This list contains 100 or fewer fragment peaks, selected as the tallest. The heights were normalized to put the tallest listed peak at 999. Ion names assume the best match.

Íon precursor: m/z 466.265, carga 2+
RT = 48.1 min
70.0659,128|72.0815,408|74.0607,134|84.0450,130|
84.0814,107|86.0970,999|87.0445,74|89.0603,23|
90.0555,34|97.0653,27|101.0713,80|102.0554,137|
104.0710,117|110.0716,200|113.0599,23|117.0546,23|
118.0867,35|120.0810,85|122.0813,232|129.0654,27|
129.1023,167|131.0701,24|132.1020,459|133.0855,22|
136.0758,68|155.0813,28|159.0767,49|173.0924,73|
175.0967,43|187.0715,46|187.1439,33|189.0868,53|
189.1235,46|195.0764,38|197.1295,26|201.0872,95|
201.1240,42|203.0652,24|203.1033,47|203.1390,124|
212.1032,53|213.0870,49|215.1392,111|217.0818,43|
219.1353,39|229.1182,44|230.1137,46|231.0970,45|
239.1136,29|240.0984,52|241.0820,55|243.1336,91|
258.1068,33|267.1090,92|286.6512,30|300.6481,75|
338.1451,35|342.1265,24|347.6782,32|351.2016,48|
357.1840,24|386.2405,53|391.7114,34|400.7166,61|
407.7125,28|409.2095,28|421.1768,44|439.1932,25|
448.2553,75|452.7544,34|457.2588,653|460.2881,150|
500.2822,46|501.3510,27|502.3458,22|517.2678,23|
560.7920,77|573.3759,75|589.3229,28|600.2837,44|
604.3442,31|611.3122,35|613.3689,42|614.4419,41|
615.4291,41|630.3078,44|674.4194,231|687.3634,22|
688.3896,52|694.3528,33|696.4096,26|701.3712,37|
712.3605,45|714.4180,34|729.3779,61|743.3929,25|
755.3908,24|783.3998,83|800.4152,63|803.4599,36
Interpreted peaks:
y1	132.1020
y2	203.1390
y4	460.2881
y5	573.3759
y6	674.4194
y7	803.4599
b2	258.1068
b7++	400.7166
b2-H2O	240.0984
b2-NH3	241.0820
b3-NH3	342.1265
b5-NH3	611.3122
b6-NH3	712.3605
b7-NH3	783.3998
b7-H2O++	391.7114
a1	101.0713
a2	230.1137
precursor-H2O++	457.2588
TA-H2O internal	155.0813
TA internal	173.0924
TI-CO internal	187.1439
TI-H2O internal	197.1295
ET-CO internal	203.1033
ET-H2O internal	213.0870
TI internal	215.1392
ET internal	231.0970
ETIR internal	500.2822
imm(T)	74.0607
imm(E-H2O)	84.0450
imm(L/I)	86.0970
imm(E)	102.0554
Proposed sequence: QETIRTAL - secure
Bond coverage: 6 of 7; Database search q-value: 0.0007; Protein match: Electron transfer flavoprotein subunit beta (ETFB, P38117); Protein positions: 72-79; Organism: Homo sapiens; Neutral mass: 930.515 Da

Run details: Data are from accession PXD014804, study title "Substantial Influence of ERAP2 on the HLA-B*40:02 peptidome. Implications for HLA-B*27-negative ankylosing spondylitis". Origin (species): Homo sapiens. Sample details: strain: HMy2.C1R transfected with HLA-B*40:02; material: B lymphoblastoid cells; extract: HLA class I-bound peptides (W6/32 immunoaffinity, acid elution). Keep in mind that nobody digested this sample with a protease before measuring it. For these measurements the instrument was Q Exactive and fragmentation was done by HCD.